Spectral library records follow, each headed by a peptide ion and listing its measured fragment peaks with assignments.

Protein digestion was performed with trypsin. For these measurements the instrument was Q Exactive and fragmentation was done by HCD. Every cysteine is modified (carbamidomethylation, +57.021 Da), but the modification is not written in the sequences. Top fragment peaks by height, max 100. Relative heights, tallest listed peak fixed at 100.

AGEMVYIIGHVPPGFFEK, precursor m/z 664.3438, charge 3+
143.081, 17%; 143.118, 8%
147.113, 19% = y1; 155.081, 5%
157.133, 5%; 159.092, 14%
167.082, 7%; 169.133, 7%
171.113, 8%; 173.128, 9%
175.119, 23%; 183.113, 6%
183.149, 7%; 185.092, 7%
185.128, 5%; 185.165, 5%
187.071, 21%; 187.144, 5%
191.085, 18%; 195.088, 15%
197.128, 11%; 199.108, 5%
199.180, 9%; 201.123, 15%
203.121, 9%; 209.139, 7%
211.144, 5%; 213.087, 7%
215.139, 9%; 219.079, 14%
226.118, 8%; 227.102, 6%
227.175, 5%; 228.134, 6%
229.118, 8%; 230.113, 7% = a3
231.115, 11%; 233.095, 7%
235.108, 5%; 235.144, 9%
237.134, 6%; 240.134, 6%
241.082, 5%; 243.134, 5%
249.123, 6%; 249.159, 19%
258.108, 46% = b3; 258.144, 12% = y2-18
259.092, 10%; 261.090, 14%
263.139, 16%; 274.187, 5%
276.156, 5% = y2; 277.117, 5%
277.154, 10%; 294.156, 9% = int. GHV
295.140, 5%; 308.172, 15% = int. IGH
312.155, 9%; 313.150, 12%
318.111, 10% = int. GEM; 348.121, 6%
354.166, 5%; 357.176, 5%
372.176, 8%; 376.222, 5% = int. VYI
389.148, 11% = b4; 394.180, 11% = int. MVY
399.202, 5% = int. PPGF; 407.240, 7% = int. IGHV
411.715, 5%; 421.255, 5% = int. IIGH
423.224, 8% = y3; 477.164, 7%
527.265, 5% = b10-18(2+); 546.273, 6% = int. PPGFF
556.324, 6%; 572.237, 4%
584.321, 6%; 614.328, 4% = y11(2+)
627.382, 68%; 655.393, 7%
671.376, 5%; 675.314, 7% = int. PPGFFE
683.387, 18%; 685.426, 6%
693.322, 13%; 706.351, 6% = y6-18
724.366, 17% = y6; 740.465, 27%
752.399, 9% = y13(2+); 782.454, 5%
803.406, 8% = y7-18; 821.418, 100% = y7
853.548, 17%; 920.489, 11% = y8
982.592, 15%; 1111.635, 18%
1114.570, 12% = y10; 1227.652, 7% = y11
Match probability: 0.99

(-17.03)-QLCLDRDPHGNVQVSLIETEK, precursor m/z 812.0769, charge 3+
172.073, 2% = int. GN; 173.130, 2% = int. SL-28
175.120, 1%; 185.130, 2%
185.166, 4%; 195.089, 2% = int. HG
197.130, 2% = a2; 201.125, 3% = int. SL
203.104, 2% = int. ET-28; 207.126, 7% = int. PH-28
213.087, 2% = int. DP; 214.084, 2%
215.139, 2% = int. IE-28; 223.107, 2%
226.082, 3%; 228.134, 3% = int. VQ
231.097, 2% = int. ET; 233.164, 11%
235.108, 2%; 235.119, 22% = int. PH
240.134, 4%; 243.108, 3%
243.134, 3% = int. IE; 251.102, 2%
258.144, 8% = y2-18; 261.159, 4%
269.124, 2%; 271.139, 2% = int. GNV
272.135, 6% = int. DR; 275.171, 1%
276.155, 5% = y2; 282.181, 2%
292.141, 3% = int. PHG; 297.155, 1%
319.113, 2%; 332.160, 1%
354.140, 3%; 372.153, 1%
377.202, 12% = y3; 385.153, 10% = b3
388.174, 2%; 389.148, 2% = int. CLD
406.184, 6% = int. PHGN; 477.256, 2%
488.234, 5% = y4-18; 505.251, 4% = int. PHGNV
506.245, 9% = y4; 545.758, 9%
559.756, 5% = b9(2+); 588.265, 5% = b10(2+)
619.329, 5% = y5; 631.291, 2%
633.309, 4% = int. PHGNVQ; 645.287, 11% = b11(2+)
680.824, 4%; 694.821, 7% = b12(2+)
703.335, 2%; 718.875, 2% = y13-17(2+)
723.369, 2%; 723.869, 2%
727.385, 7% = y13(2+); 727.889, 7% = y13(2+) iso1
732.374, 18%; 744.854, 2%
758.395, 2%; 758.848, 9% = b13(2+)
766.906, 5% = y14-18(2+); 767.405, 7% = y14-17(2+)
769.365, 4% = b6; 771.361, 3%
775.911, 15% = y14(2+); 776.412, 16% = y14(2+) iso1
801.393, 2%; 808.383, 4% = b14(2+)
817.440, 3%; 819.448, 9% = y7
842.895, 7% = b15-18(2+); 851.901, 4% = b15(2+)
884.391, 100% = b7; 899.439, 3% = b16-18(2+)
899.937, 4% = b16-17(2+); 908.443, 2% = b16(2+)
918.513, 7% = y8; 932.479, 4%
945.486, 1%; 981.444, 4% = b8
1029.555, 3%; 1030.543, 2%
1045.585, 2%; 1046.572, 7% = y9
1063.509, 2%; 1074.524, 2%
1075.526, 4%; 1118.505, 3% = b9
1145.645, 3% = y10; 1178.530, 3%
1259.682, 2% = y11; 1291.624, 2%
1316.706, 9% = y12; 1541.717, 3%
Match probability: 0.99

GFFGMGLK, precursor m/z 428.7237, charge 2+
70.066, 3%; 72.081, 6%
74.061, 1%; 81.070, 6%
84.081, 9% = imm K-17; 86.097, 37% = imm L/I
91.058, 2%; 91.968, 2%
91.971, 2%; 98.985, 3%
102.092, 6%; 104.053, 5% = imm M
110.071, 1%; 120.081, 100% = imm F
123.117, 18%; 129.102, 9% = y1-18
130.086, 6% = y1-17; 136.076, 2%
143.094, 13%; 143.118, 2%
145.050, 3%; 147.113, 11% = y1
157.134, 2%; 159.065, 1%
162.076, 1%; 167.055, 1%
175.119, 2%; 177.102, 68% = a2
184.133, 9%; 185.129, 2%
187.087, 2% = b2-18; 189.069, 2% = int. GM
193.138, 2%; 202.107, 21%
205.097, 8% = b2; 208.953, 1%
216.123, 3%; 228.123, 1%
243.146, 3%; 245.150, 2%
246.090, 4% = int. GMG; 250.154, 7%
260.196, 3% = y2; 267.149, 2%
273.159, 1%; 284.186, 5%
284.683, 9%; 317.218, 5% = y3
322.175, 4%; 325.722, 1%
326.678, 2% = y6(2+); 331.180, 3%
334.727, 2%; 359.028, 3%
359.174, 2% = int. GMGL; 360.166, 1%
384.735, 3%; 426.273, 2%
448.259, 4% = y4; 478.248, 3%
485.285, 3%; 505.280, 13% = y5
652.348, 10% = y6
Match probability: 0.99

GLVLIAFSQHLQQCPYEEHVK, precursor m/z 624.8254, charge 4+
172.116, 10%; 173.092, 12%
173.128, 37%; 175.071, 10%
175.119, 27%; 183.113, 10%
183.149, 25%; 185.128, 24%
185.165, 67%; 186.124, 11%
187.071, 10%; 187.107, 15%
187.144, 46%; 191.118, 35%
197.128, 24%; 199.107, 13%
199.180, 100%; 200.139, 11%
201.123, 24%; 209.139, 12%
211.144, 17%; 213.159, 52%
215.139, 47%; 216.098, 10%
217.136, 11%; 219.112, 15%
219.149, 10%; 223.107, 20%
225.159, 35%; 226.118, 14%
227.102, 14%; 227.175, 35%
228.134, 15%; 233.128, 17%
233.164, 12%; 234.123, 11%
234.145, 10%; 235.107, 14%
237.134, 14%; 240.097, 10%
242.149, 18%; 243.133, 12%
244.092, 37%; 244.129, 13%
244.165, 18%; 246.181, 12% = y2
249.098, 11%; 251.150, 17%
258.145, 11%; 260.196, 21%
262.118, 19%; 270.181, 100% = b3
278.112, 18%; 283.144, 11%
289.162, 30%; 298.213, 10% = int. LIA
343.161, 12%; 353.157, 11% = int. SQH
356.144, 12%; 383.239, 21% = y3
383.265, 23% = b4; 404.186, 17%
447.230, 13%; 451.224, 25% = y7(2+)
464.752, 11%; 465.253, 16%
512.283, 30% = y4; 519.212, 15% = int. PYEE
544.770, 13%; 548.295, 12%
569.329, 17%; 571.261, 14%
576.237, 32%; 613.308, 10%
641.325, 17% = y5; 649.840, 23%
655.363, 12%; 656.268, 17% = int. PYEEH
684.348, 23%; 689.321, 14%
755.331, 22% = int. PYEEHV; 784.362, 16% = y12(2+)
804.386, 15% = y6; 812.407, 17%
869.421, 10%; 883.408, 10% = y14-17(2+)
891.915, 23% = y14(2+); 901.439, 81% = y7
929.500, 19%; 940.462, 15%
960.442, 9%; 965.446, 26% = y15(2+)
992.960, 13%; 1000.966, 45% = y16(2+)
1058.010, 10%; 1061.469, 16% = y8
1100.492, 10%; 1189.532, 10% = y9
1300.564, 10% = y10-17; 1430.676, 12% = y11
Match probability: 0.99

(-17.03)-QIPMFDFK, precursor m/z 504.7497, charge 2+
70.063, 2%; 70.066, 100% = imm P
70.067, 2%; 71.647, 2%
72.081, 7%; 73.047, 12%
82.186, 2%; 82.463, 2%
84.045, 4% = a1; 84.081, 26% = imm K-17
85.011, 4%; 85.885, 2%
86.097, 38% = imm L/I; 87.133, 2%
91.058, 25%; 91.968, 7%
91.971, 14%; 92.017, 7%
94.571, 2%; 100.076, 2%
101.108, 2% = imm K; 102.055, 2%
104.053, 4% = imm M; 110.786, 2%
113.060, 2%; 114.461, 2%
119.566, 2%; 120.081, 29% = imm F
123.117, 4%; 129.066, 15%
129.102, 33% = y1-18; 130.065, 2%
130.086, 14% = y1-17; 133.065, 14%
136.076, 4%; 147.113, 26% = y1
149.045, 4%; 153.102, 24%
160.043, 3%; 167.055, 24%
168.841, 2%; 175.119, 2%
176.020, 7%; 196.375, 2%
197.128, 38% = a2; 201.105, 37%
202.848, 2%; 202.981, 2%
225.123, 2% = b2; 229.101, 25%
236.961, 3%; 254.971, 8%
263.103, 4%; 276.109, 7%
276.170, 8% = y2-18; 280.950, 33%
294.181, 71% = y2; 294.881, 2%
298.961, 67%; 301.057, 2%
321.131, 3%; 322.176, 6% = b3
324.101, 3%; 331.129, 7%
359.028, 3%; 369.985, 2%
387.193, 4%; 392.688, 16% = y6(2+)
394.143, 8% = int. MFD; 400.984, 20%
403.242, 2%; 409.208, 4% = y3
418.995, 77%; 464.101, 2%
486.110, 4%; 491.196, 24% = int. PMFD
511.188, 2%; 551.655, 2%
556.276, 17% = y4; 607.776, 2%
633.147, 2%; 687.320, 15% = y5
784.369, 3% = y6; 849.184, 2%
Match probability: 0.99